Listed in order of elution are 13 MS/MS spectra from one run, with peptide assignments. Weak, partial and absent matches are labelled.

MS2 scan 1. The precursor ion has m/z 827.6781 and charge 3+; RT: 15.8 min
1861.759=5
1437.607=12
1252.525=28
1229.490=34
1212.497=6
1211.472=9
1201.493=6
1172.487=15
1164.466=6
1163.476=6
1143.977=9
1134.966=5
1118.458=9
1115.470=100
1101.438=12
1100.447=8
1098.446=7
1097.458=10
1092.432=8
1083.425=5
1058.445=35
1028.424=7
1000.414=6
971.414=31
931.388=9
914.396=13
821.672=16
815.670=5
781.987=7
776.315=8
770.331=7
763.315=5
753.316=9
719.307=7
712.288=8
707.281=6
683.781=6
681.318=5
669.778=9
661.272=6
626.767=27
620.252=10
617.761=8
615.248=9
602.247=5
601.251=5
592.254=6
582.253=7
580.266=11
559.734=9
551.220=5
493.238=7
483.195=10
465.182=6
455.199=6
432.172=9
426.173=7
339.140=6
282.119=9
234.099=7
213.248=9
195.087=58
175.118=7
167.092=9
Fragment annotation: y12 (1115.47) | b2 (195.09) | y11 (1058.45) | b13 (1229.49) | y10 (971.41) | y13 (1252.53) | y13 2+ (626.77) | p-H2O 3+ (821.67) | y25 2+ (1172.49) | y9 (914.40) | b12 (1101.44) | y15 (1437.61) | y6 (580.27) | b7 (620.25) | y12-H2O (1097.46) | b6 (483.20) | y7-NH3 (753.32) | b13 2+ (615.25) | b10-H2O 2+ (432.17) | a2 (167.09) | b3 (282.12) | y24 2+ (1143.98) | y19 2+ (931.39) | b13-H2O (1211.47) | b15 2+ (712.29) | y23 2+ (1100.45) | y13-H2O 2+ (617.76) | b5 (426.17) | y1 (175.12) | y12-NH3 (1098.45) | y5 (493.24) | y21 2+ (1028.42) | y25 3+ (781.99) | y15 2+ (719.31) | a7 (592.25) | b14 2+ (683.78) | y25-H2O 2+ (1163.48) | b6-H2O (465.18) | b8 (707.28) | a13 (1201.49) | b4 (339.14) | a6 (455.20) | b12-H2O (1083.43) | b12 2+ (551.22) | y24-H2O 2+ (1134.97) | b7-H2O (602.25) | y19 (1861.76)
Proposed peptides: {"HGSGSGHSSSYGQHGSGSGW[+3.9949]SSSSGR": 0.90}
Precursor mass error: +1.6 ppm
Observed mass: 2480.012 Da
Order not shown by the fragments: S9-Y11, S18-W20, S22-G25

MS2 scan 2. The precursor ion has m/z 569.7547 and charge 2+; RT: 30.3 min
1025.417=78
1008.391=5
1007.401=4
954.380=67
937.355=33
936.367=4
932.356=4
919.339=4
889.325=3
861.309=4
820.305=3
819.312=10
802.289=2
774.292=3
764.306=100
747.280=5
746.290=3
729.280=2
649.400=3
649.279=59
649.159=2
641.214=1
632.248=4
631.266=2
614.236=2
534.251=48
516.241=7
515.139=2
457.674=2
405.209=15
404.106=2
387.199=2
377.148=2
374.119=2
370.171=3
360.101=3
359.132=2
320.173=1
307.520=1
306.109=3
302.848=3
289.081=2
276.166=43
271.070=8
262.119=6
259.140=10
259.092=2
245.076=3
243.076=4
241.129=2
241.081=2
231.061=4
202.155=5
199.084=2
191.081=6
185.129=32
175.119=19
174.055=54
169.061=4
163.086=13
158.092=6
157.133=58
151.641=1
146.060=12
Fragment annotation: none
Proposed peptides: not identified
Observed mass: 1137.495 Da

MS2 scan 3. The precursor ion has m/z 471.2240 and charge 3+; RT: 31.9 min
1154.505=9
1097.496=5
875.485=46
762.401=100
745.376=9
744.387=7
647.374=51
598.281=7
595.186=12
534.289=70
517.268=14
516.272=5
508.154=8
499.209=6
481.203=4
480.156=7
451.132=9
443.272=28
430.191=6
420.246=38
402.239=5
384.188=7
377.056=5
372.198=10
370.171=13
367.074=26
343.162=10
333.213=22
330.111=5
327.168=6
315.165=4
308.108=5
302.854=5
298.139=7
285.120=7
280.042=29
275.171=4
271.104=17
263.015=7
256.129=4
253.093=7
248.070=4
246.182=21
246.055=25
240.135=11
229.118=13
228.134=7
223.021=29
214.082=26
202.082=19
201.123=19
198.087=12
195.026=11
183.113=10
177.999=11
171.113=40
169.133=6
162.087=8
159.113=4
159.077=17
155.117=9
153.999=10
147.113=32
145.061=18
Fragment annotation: y7 (762.40) | y5 (534.29) | y6 (647.37) | y8 (875.49) | b2 (171.11) | y4 (420.25) | y1 (147.11) | int(GC[+119.0041]) (280.04) | int(SGC[+119.0041]) (367.07) | y3 (333.21) | y2 (246.18) | int(NS) (202.08) | int(LD-CO) (201.12) | int(SG) (145.06) | int(AS) (159.08) | int(LD) (229.12) | b3-H2O (240.14) | int(DIN) (343.16) | int(C[+119.0041]LD) (451.13) | y7-NH3 (745.38) | int(GC[+119.0041]LD) (508.15) | int(IN) (228.13) | int(SGC[+119.0041]L) (480.16) | y7-H2O (744.39) | int(DINS) (430.19) | y9 (1097.50) | y4-H2O (402.24) | b4 (315.17)
Proposed peptides: {"VASGC[+119.0041]LDINSSVK": 0.90}
Precursor mass error: +1.3 ppm
Observed mass: 1410.650 Da
Order not shown by the fragments: V1-A2, S3-G4

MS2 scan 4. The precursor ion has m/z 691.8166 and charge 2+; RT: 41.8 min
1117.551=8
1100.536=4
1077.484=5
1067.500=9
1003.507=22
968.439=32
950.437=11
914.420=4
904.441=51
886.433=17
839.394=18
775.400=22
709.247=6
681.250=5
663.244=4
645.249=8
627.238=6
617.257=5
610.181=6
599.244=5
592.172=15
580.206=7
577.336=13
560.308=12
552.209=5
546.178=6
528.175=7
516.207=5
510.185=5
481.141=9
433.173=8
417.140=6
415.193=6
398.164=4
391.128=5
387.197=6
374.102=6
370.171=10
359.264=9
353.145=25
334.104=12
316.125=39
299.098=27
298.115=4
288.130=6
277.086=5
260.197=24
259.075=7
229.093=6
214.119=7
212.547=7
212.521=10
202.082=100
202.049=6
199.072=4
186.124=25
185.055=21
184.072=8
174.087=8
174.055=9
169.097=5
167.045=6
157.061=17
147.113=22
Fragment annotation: b2 (202.08) | y7-CH4SO (904.44) | b3 (316.13) | y7 (968.44) | b3-NH3 (299.10) | int(NV-CO) (186.12) | y2 (260.20) | y1 (147.11) | y8-CH4SO (1003.51) | y6-CH4SO (775.40) | b2-NH3 (185.06) | y6 (839.39) | y4 (577.34) | y4-NH3 (560.31) | int(DW[+31.9898]) (334.10) | int(M[+15.9949]DW[+31.9898]) (481.14) | y3 (359.26) | y8 (1067.50) | y9-CH4SO (1117.55) | b2-H2O (184.07) | int(DW[+31.9898]V) (433.17) | a2 (174.09) | int(NV) (214.12) | int(EM[+15.9949]-H2O) (259.08) | int(M[+15.9949]DW[+31.9898]V) (580.21) | b4 (415.19) | a4 (387.20) | a3 (288.13) | int(NN) (229.09) | int(EM[+15.9949]DW[+31.9898]) (610.18) | int(EM[+15.9949]) (277.09) | b3-H2O (298.12) | b4-NH3 (398.16)
Proposed peptides: {"SNNVEM[+15.9949]DW[+31.9898]VLK": 0.90}
Precursor mass error: +0.2 ppm
Observed mass: 1381.619 Da
Order not shown by the fragments: S1-N2, M6-D7

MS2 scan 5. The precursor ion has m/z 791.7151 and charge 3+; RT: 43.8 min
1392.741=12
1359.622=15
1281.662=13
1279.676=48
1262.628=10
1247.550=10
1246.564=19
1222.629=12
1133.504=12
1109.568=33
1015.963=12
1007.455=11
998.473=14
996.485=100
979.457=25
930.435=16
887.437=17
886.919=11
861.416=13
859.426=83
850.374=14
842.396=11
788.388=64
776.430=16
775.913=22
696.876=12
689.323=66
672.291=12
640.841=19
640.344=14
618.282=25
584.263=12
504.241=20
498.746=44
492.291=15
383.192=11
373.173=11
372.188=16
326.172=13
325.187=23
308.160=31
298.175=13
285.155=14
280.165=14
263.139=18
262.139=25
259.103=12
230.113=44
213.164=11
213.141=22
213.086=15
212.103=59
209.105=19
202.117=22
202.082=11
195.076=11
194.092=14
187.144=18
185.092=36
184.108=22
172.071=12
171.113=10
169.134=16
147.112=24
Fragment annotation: y9 (996.49) | y8 (859.43) | y6 (689.32) | y7 (788.39) | b2-H2O (212.10) | y12 (1279.68) | y9 2+ (498.75) | b2 (230.11) | y10 (1109.57) | y2 (262.14) | y9-NH3 (979.46) | y5 (618.28) | y1 (147.11) | b3-H2O (325.19) | a2 (202.12) | y15 2+ (775.91) | y4 (504.24) | y12 2+ isotope (640.84) | b12-H2O (1246.56) | int(HA) (209.11) | y3-H2O (372.19) | y17 2+ (930.44) | b13-H2O (1359.62) | b2-NH3 (213.09) | y12 2+ (640.34) | int(IGN) (285.16) | b3-NH3 (326.17) | y19 2+ (1015.96) | y13 2+ (696.88) | y6-NH3 (672.29) | y13 (1392.74) | b6-NH3 (584.26) | int(GN) (172.07) | int(GNS) (259.10) | y3-NH3 (373.17) | int(NS) (202.08) | y16 2+ (886.92) | b4-NH3 (383.19) | y19-NH3 2+ (1007.46) | y8-NH3 (842.40) | int(IG) (171.11) | y12-NH3 (1262.63) | b12-NH3 (1247.55)
Proposed peptides: {"QTIGNSC[+119.0041]GTIGLIHAVANNQDK": 0.90}
Precursor mass error: +0.9 ppm
Observed mass: 2372.123 Da
Order not shown by the fragments: Q1-T2, G4-N5, G8-T9, G11-L12, N19-Q20

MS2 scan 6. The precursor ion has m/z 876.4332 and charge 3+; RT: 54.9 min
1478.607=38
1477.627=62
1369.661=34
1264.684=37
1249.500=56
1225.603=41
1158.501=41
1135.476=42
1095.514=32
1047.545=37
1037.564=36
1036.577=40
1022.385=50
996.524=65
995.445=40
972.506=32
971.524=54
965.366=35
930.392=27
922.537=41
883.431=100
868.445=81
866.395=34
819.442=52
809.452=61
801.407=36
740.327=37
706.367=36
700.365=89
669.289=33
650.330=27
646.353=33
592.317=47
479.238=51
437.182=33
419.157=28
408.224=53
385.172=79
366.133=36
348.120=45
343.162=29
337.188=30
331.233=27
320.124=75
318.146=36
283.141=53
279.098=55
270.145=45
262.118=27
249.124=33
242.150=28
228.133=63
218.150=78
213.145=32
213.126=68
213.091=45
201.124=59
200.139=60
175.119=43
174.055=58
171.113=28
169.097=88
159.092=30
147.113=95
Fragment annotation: y1 (147.11) | y2 (218.15) | b3 (320.12) | b13 (1477.63) | y7 (809.45) | y2-H2O (200.14) | y2-NH3 (201.12) | b11 (1249.50) | int(INNH) (479.24) | b9 (1022.39) | b10 (1135.48) | y8 (922.54) | y9 (1036.58) | y11 (1264.68) | b8 (965.37) | int(NID) (343.16) | y3 (331.23)
Proposed peptides: {"GDFYESEHGINIDLNINNHLIAK selected as M+1": 0.75, "GDFYESEHGINIDLN[+0.9840]INNHLIAK": 0.05}
Observed mass: 2626.278 Da (M+1 peak)

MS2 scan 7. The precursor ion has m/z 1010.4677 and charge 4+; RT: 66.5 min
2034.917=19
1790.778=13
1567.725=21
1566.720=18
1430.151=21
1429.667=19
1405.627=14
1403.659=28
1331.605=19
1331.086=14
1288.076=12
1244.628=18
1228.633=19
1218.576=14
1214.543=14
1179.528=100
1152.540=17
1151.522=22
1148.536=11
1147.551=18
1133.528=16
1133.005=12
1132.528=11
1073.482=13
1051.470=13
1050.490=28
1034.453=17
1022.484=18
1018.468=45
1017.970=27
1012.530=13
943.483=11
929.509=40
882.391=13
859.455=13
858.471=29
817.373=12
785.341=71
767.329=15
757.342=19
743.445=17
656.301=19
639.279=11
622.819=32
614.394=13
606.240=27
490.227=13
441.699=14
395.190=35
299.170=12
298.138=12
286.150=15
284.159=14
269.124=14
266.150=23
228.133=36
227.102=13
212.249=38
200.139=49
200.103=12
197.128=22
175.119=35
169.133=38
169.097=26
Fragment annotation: b11 (1179.53) | b7 (785.34) | y9-H2O (1018.47) | int(EPPA) (395.19) | y1 (175.12) | b10 (1050.49) | int(PPA) (266.15) | y12-NH3 (1331.61) | a7 (757.34) | b6 (656.30) | a10 (1022.48) | y20 2+ (1133.53) | b7-H2O (767.33) | b2 (286.15) | int(PVS) (284.16) | b2-NH3 (269.12) | b8 2+ (441.70) | b8 (882.39) | b9 2+ (490.23) | int(PAE) (298.14) | y7-NH3 (817.37) | y10-NH3 (1132.53) | b6-NH3 (639.28)
Proposed peptides: {"ERPGSEEPPAEPVSFYTQPFSHYGQALCVSFPQPCR selected as M+1": 0.70, "ERPGSEEPPAEPVSFYTQPFSHYGQ[+0.9840]ALCVSFPQPCR": 0.05}
Observed mass: 4037.842 Da (M+1 peak)

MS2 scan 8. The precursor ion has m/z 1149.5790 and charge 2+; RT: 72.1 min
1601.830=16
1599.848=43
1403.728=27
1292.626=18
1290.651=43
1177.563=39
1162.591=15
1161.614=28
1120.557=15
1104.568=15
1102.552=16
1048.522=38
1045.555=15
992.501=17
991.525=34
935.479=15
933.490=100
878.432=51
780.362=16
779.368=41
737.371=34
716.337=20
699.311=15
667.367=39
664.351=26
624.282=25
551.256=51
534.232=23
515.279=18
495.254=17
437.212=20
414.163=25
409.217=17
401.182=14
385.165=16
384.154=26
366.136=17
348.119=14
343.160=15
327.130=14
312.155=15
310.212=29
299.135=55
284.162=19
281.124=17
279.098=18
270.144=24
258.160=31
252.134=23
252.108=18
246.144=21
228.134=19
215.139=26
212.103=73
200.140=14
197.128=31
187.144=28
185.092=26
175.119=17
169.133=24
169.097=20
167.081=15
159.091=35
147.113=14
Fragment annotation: y8 (933.49) | int(PNS) (299.14) | y14 (1599.85) | y11 (1290.65) | int(PVLLED) (667.37) | y10 (1177.56) | y9 (1048.52) | imm(W) (159.09) | y6 (737.37) | a2 (258.16) | int(PVL) (310.21) | y12 (1403.73) | y5 (624.28) | int(DPNS) (414.16) | int(SPV) (284.16) | int(PNS-H2O) (281.12) | int(PNSPV) (495.25) | int(VDP) (312.16) | b6 (699.31) | b10-NH3 (1104.57) | int(DPN) (327.13) | y1 (147.11) | b3 (401.18) | y2-H2O (200.14)
Proposed peptides: {"WVDPNSPVLLEDPVLC[+119.0041]ALAK": 0.85}
Precursor mass error: -0.1 ppm
Observed mass: 2297.143 Da
Order not shown by the fragments: W1-D3, P4-S6, P7-V8, P13-V14, C16-A19

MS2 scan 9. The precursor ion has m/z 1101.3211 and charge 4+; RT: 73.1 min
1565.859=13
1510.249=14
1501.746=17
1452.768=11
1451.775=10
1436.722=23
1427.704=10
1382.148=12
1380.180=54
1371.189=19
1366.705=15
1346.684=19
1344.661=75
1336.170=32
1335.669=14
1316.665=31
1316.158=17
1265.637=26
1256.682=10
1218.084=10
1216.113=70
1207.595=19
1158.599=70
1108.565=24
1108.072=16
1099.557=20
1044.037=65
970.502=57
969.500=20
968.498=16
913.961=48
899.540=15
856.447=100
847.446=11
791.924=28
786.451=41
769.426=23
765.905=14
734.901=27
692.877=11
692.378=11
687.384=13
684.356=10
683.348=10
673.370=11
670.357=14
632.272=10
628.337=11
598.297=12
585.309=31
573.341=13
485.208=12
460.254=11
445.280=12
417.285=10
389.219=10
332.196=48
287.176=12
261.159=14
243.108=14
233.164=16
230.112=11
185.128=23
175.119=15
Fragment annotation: y14 2+ (856.45) | y23 2+ (1344.66) | y19 2+ (1158.60) | y20 2+ (1216.11) | y17 2+ (1044.04) | y16 2+ (970.50) | y24 2+ (1380.18) | b3 (332.20) | y15 2+ (913.96) | b7 (786.45) | y23-NH3 2+ (1336.17) | y22 2+ isotope (1316.67) | y5 (585.31) | y13 2+ (791.92) | y12 2+ (734.90) | y21 2+ (1265.64) | y18 2+ isotope (1108.57) | b2 (185.13) | y25 2+ (1436.72) | b7-NH3 (769.43) | y18-NH3 2+ (1099.56) | y20-NH3 2+ (1207.60) | y24-H2O 2+ (1371.19) | y26-NH3 2+ (1501.75) | y22 2+ (1316.16) | int(FL-CO) (233.16) | y18 2+ (1108.07) | y1 (175.12) | b12-NH3 (1366.71) | b8 (899.54) | y23-H2O 2+ (1335.67) | b6-NH3 (670.36) | int(FL) (261.16) | int(QN) (243.11) | y26 2+ (1510.25) | b6 (687.38) | b5 (573.34) | int(NNQQ) (485.21) | b4 (445.28) | y14-H2O 2+ (847.45) | int(TQ) (230.11) | y12-NH3 isotope (1452.77) | int(AFLQ) (460.25) | a4 (417.29) | int(FLQ) (389.22) | y12-NH3 (1451.78)
Proposed peptides: {"IAFLQNVLNNQQFLAGTVDTQFIDENPELFQLRPAQNR": 0.99}
Precursor mass error: +1.1 ppm
Observed mass: 4401.255 Da
Order not shown by the fragments: I1-A2, N9-Q12, P27-R33, P34-N37

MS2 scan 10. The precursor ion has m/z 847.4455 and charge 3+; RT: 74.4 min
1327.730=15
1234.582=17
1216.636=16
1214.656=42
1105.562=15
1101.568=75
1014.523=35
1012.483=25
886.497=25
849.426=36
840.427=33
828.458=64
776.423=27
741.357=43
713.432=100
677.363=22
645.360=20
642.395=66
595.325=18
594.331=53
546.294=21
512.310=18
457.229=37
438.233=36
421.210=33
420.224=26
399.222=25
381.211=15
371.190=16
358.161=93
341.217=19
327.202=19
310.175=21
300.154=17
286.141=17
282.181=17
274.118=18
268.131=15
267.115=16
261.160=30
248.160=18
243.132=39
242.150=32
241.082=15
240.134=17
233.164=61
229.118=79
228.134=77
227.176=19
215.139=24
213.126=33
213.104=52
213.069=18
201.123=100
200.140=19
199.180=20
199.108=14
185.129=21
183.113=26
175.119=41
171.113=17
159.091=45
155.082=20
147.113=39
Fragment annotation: a2 (233.16) | y5 (594.33) | y6 (741.36) | y1 (147.11) | y3 (438.23) | y3-NH3 (421.21) | y7 (840.43) | b2 (261.16) | y3-H2O (420.22) | int(IEGV) (399.22) | b8 (886.50) | y6-CH4SO (677.36) | b5 (546.29) | y2 (310.18) | b6 (645.36) | int(VLQ) (341.22) | int(EGV) (286.14) | int(IEG) (300.15) | y6 2+ (371.19) | int(EGV-H2O) (268.13)
Proposed peptides: {"FIEGVVLQLLEEDDVVM[+15.9949]GVQYK selected as M+1": 0.90}
Observed mass: 2539.315 Da (M+1 peak)
Order not shown by the fragments: F1-I2, E3-V5, L7-Q8, L9-V15, G18-V19

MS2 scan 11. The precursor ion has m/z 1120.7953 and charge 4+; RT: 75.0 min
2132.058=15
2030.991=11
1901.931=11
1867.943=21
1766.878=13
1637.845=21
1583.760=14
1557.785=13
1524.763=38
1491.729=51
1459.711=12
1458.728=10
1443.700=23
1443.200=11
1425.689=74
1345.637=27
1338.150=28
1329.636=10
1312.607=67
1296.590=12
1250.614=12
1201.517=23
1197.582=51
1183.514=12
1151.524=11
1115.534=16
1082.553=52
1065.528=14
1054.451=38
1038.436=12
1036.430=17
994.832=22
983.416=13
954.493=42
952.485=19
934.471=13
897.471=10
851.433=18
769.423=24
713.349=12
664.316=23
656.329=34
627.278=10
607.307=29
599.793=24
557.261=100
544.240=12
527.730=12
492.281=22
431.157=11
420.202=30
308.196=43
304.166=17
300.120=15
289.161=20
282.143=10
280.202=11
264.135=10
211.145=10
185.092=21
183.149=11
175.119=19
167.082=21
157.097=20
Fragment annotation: y4 (557.26) | y12 (1425.69) | y11 (1312.61) | y9 (1082.55) | y26 2+ (1491.73) | y10 (1197.58) | int(PPL) (308.20) | y8 (954.49) | y13 (1524.76) | b9 (1054.45) | y5 (656.33) | y3 (420.20) | int(PPLPSD) (607.31) | y23 2+ (1338.15) | y6 (769.42) | b10 (1201.52) | y25 2+ isotope (1443.70) | y26 3+ (994.83) | int(PSPPL) (492.28) | int(PS-H2O) (167.08) | int(PS) (185.09) | y16 (1867.94) | y14 (1637.85) | y2 (289.16) | int(PS-CO) (157.10) | y1 (175.12) | b9-H2O (1036.43) | b2 (304.17) | y18 (2132.06) | int(PSD) (300.12) | y9-NH3 (1065.53) | b8 (983.42) | y15 (1766.88) | y16 2+ (934.47) | int(PSDML) (544.24) | y12 2+ (713.35) | b10-H2O (1183.51) | b11-H2O (1296.59) | int(LP-CO) (183.15) | y25 2+ (1443.20) | y17 (2030.99) | int(PSDM) (431.16) | int(PSP) (282.14) | y7 (897.47) | int(PSP-H2O) (264.14) | y23-NH3 2+ (1329.64) | int(LP) (211.15)
Proposed peptides: {"LW[+3.9949]ESM[+15.9949]STQAFLPSPPLPSDMLTYTELVLDDQGQLVHMNR": 0.85}
Precursor mass error: +1.9 ppm
Observed mass: 4479.152 Da
Order not shown by the fragments: L1-W2, E3-Q8, L11-S13, P15-L16, P17-L21

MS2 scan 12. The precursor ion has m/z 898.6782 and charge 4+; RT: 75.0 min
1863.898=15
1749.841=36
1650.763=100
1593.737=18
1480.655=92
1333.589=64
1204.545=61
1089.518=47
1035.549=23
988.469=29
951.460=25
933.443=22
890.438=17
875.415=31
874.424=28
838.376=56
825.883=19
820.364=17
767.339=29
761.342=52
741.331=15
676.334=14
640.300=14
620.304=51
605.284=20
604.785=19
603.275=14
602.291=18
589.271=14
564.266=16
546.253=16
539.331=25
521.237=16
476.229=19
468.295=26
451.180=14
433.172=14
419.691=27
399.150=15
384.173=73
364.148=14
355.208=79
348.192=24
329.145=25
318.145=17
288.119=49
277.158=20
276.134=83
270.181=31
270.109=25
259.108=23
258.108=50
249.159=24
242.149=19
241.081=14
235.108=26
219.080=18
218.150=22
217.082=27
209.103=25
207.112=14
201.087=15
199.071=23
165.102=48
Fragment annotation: y14 (1650.76) | y12 (1480.66) | b2 (276.13) | y3 (355.21) | y11 (1333.59) | y10 (1204.55) | y6 (761.34) | b6 (620.30) | int(QE) (258.11) | y9 (1089.52) | y15 (1749.84) | int(LVG) (270.18) | y15 2+ (875.42) | y8 (988.47) | y7 (874.42) | int(DT) (217.08) | y4 (468.30) | int(AY) (235.11) | y5 (539.33) | int(QEA) (329.15) | int(HA) (209.10) | int(AYL) (348.19) | b2-NH3 (259.11) | int(DT-H2O) (199.07) | y2 (218.15) | int(LQ) (242.15) | y14 2+ (825.88) | y13 (1593.74) | b6-H2O (602.29) | b5 (521.24) | int(EA) (201.09) | int(EAY) (364.15) | b4-NH3 (433.17) | int(AY-CO) (207.11) | b6-NH3 (603.28)
Proposed peptides: {"FQSSAVMALQEACEAYLVGLFEDTNLC[+119.0041]AIHAK": 0.90}
Precursor mass error: +7.9 ppm
Observed mass: 3590.684 Da
Order not shown by the fragments: F1-Q2, S3-A5, M7-L17, A31-K32

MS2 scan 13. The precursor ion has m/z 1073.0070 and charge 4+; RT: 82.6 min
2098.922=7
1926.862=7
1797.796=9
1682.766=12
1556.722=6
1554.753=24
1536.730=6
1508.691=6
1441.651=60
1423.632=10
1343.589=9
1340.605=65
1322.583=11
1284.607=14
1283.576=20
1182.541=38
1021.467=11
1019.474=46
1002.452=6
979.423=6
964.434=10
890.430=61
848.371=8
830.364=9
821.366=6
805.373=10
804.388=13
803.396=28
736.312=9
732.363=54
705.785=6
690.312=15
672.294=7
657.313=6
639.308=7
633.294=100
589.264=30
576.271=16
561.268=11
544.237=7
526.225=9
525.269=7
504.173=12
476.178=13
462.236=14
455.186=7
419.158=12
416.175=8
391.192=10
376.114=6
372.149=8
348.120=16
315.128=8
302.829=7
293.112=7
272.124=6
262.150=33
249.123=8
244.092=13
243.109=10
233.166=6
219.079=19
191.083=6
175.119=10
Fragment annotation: none
Proposed peptides: no reliable match
Observed mass: 4287.999 Da

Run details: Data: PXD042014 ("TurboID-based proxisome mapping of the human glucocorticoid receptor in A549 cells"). Sample origin: Homo sapiens. Sample details: strain: A549; material: cells; extract: streptavidin pull-down of biotinylated proteins. The digestion used trypsin. The spectra come from Q Exactive HF, and fragmentation was by HCD.